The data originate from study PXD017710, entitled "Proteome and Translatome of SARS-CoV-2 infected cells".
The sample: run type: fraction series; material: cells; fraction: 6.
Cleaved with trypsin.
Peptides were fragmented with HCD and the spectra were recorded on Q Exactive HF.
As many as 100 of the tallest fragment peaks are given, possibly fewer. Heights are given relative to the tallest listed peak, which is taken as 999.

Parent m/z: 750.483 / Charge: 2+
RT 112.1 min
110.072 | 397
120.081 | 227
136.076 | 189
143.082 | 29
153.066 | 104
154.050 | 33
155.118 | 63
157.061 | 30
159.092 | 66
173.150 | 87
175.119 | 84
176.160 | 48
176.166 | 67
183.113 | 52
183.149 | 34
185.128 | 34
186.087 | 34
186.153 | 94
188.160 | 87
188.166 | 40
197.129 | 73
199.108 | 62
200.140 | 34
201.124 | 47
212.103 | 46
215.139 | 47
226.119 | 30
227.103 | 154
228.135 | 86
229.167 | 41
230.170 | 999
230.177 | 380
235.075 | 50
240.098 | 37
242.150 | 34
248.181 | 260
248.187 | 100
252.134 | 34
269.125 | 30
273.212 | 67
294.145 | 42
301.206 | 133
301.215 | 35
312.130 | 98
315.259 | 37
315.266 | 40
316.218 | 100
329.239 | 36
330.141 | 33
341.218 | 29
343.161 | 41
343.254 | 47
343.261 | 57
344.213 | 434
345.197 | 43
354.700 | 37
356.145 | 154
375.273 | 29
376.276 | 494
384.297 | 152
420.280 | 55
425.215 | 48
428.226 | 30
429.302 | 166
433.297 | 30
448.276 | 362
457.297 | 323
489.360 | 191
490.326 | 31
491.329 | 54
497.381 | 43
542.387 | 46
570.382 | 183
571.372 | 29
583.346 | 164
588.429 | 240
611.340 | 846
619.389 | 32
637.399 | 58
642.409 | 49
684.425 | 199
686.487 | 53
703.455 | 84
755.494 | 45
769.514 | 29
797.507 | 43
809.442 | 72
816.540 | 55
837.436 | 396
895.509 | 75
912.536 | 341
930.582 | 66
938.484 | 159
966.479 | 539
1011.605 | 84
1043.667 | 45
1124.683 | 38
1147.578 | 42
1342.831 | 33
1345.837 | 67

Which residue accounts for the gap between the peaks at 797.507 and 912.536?
The observed gap, 115.029, agrees with the residue mass of aspartate (D), 115.027.

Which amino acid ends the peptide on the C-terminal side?
Lysine, i.e. K.

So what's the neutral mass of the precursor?
1498.951 Da = 2 × (m/z − 1.00728).

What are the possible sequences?
[+229.1629]-NLLNLDVIK[+229.1629]
Estimated probability: 0.99
Could also be: nothing close

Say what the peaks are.
230.170 [tag ion]; 316.218 [a1]; 341.218 [int. LLN]; 343.161 [int. NLD]; 344.213 [b1]; 376.276 [y1]; 429.302 [a2]; 457.297 [b2]; 489.360 [y2]; 542.387 [a3]; 570.382 [b3]; 588.429 [y3]; 684.425 [b4]; 703.455 [y4]; 769.514 [a5]; 797.507 [b5]; 816.540 [y5]; 895.509 [b6-NH3]; 912.536 [b6]; 930.582 [y6]; 1011.605 [b7]; 1043.667 [y7]; 1124.683 [b8]

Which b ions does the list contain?
b1, b2, b3, b4, b5, b6, b7 and b8.